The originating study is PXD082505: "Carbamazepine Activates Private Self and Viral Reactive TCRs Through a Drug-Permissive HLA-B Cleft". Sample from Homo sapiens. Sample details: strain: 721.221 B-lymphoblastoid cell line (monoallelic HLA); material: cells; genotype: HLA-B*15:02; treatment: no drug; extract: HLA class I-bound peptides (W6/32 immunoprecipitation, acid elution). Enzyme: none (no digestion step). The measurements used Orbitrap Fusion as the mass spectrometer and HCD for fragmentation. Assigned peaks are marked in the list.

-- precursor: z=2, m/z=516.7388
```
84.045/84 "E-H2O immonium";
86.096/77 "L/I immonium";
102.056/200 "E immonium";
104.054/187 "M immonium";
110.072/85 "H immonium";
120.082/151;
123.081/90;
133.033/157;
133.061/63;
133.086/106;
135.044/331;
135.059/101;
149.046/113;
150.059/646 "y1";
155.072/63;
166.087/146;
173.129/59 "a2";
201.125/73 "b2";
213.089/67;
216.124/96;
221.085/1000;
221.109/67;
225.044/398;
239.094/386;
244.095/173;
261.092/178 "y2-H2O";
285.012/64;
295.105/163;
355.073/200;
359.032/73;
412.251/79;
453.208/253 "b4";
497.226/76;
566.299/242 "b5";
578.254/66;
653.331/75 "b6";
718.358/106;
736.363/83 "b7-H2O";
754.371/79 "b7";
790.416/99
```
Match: SLHDISTEM
Confidence: 0.99
Not ruled out: none found
Elemental formula: C42H69N11O17S | Calculated monoisotopic mass: 1031.4594 Da | Backbone bonds with an ion: 6 of 8 | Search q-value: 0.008 | Organism: Homo sapiens | Neutral mass: 1031.463 Da | Order not shown by the fragments: S1-L2, H3-D4